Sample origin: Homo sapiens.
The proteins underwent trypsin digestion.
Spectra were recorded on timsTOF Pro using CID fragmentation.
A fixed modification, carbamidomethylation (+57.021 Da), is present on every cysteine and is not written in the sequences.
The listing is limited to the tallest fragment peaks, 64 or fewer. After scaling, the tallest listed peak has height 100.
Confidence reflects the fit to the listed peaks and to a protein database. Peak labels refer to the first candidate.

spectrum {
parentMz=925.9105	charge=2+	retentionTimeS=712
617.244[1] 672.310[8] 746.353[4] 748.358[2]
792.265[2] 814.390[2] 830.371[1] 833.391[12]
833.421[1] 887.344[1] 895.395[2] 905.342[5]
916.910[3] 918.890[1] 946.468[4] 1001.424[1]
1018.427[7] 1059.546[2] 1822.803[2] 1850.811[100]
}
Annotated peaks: 746.353 = y7; 833.391 = y8 +S; 1018.427 = b10; 672.310 = y6-NH3; 916.910 = precursor-H2O++; 1850.811 = precursor
Likeliest peptide: EGGKDACKGDSGGPLS(fo)CK (30%)
Precursor neutral mass: 1849.806 Da